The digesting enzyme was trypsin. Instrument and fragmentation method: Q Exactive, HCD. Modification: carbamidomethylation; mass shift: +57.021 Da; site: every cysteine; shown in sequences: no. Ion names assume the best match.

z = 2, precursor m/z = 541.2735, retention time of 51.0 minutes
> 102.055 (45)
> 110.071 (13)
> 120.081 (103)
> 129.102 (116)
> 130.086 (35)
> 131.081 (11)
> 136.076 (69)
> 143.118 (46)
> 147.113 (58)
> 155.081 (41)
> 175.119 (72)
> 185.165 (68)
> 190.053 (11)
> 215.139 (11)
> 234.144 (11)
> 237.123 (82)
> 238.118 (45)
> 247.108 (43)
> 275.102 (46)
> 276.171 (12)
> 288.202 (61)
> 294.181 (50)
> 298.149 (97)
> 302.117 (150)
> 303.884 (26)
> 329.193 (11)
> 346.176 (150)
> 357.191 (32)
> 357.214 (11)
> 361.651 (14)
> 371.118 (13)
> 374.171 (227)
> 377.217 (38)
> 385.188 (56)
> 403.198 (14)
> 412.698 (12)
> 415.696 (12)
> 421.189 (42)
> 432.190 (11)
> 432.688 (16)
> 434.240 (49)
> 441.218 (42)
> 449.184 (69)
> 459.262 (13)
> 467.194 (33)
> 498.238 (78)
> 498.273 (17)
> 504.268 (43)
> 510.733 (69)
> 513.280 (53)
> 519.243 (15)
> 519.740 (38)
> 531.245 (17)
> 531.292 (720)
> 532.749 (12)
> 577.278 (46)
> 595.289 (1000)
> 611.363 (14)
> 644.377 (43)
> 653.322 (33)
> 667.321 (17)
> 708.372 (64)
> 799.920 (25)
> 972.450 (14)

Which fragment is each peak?
y(1) at 147.11, y(2) at 294.18, y(3) at 441.22, y(4) at 498.24, y(5) at 595.29, y(5)(2+) at 298.15, y(6) at 708.37, b(2) at 275.10, b(3) at 374.17, y(1)-18 at 129.10, y(1)-17 at 130.09, y(2)-18 at 276.17, y(3)-64 at 377.22, y(4)-64 at 434.24, y(5)-64 at 531.29, y(6)-64 at 644.38, a(2) at 247.11, a(3) at 346.18, internal PG at 155.08, internal PGM(ox) at 302.12, internal PGM(ox)F at 449.18, imm. F at 120.08, imm. Y at 136.08

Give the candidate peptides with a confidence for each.
(pyro)-QYVIPGM(ox)FK
Certainty: confident, 99%

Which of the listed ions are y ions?
y1, y2, y3, y4, y5 and y6.

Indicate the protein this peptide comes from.
Cytoplasmic aconitate hydratase (ACO1, P21399), residues 602 to 610.

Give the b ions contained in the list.
b2 and b3.

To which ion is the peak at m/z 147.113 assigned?
The ion y(1) gives the peak at m/z 147.113; it corresponds to the last residue (K), charge 1+.